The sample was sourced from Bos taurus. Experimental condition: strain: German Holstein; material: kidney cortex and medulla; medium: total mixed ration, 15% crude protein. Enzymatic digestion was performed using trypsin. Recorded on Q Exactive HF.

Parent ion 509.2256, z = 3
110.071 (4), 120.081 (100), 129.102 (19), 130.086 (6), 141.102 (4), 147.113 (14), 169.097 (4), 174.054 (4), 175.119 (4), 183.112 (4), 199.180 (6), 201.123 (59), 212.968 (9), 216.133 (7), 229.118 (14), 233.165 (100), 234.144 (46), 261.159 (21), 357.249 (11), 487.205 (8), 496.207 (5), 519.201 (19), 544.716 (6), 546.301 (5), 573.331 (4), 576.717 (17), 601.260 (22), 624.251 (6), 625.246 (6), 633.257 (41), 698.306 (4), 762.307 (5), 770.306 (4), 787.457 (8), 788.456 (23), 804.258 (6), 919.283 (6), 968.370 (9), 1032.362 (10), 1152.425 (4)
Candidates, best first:
* FILDGW[+31.9898]HEM[+15.9949]DSK, 90%
Molecular formula: C67H96N16O23S
Calculated monoisotopic mass: 1524.6555 Da
Mass error: -0.3 ppm
Share of listed intensity explained: 82%
Bond coverage: 8 of 11
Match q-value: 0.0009
Precursor neutral mass: 1524.655 Da
Residues the ladder does not order: F1-I2, G5-W6, M9-D10
Interpreted peaks: immonium H (110.07); immonium F (120.08); y1-H2O (129.10); y1-NH3 (130.09); y1 (147.11); internal LD-CO (201.12); y2-H2O (216.13); internal LD (229.12); a2 (233.17); y2 (234.14); b2 (261.16); y8-CH4SO 2+ (487.21); y4 (496.21); y8 2+ (519.20); y9-CH4SO 2+ (544.72); y9 2+ (576.72); y10-CH4SO 2+ (601.26); y10-H2O 2+ (624.25); y5 (625.25); y10 2+ (633.26); y6-CH4SO (698.31); y6 (762.31); y9 (1152.43)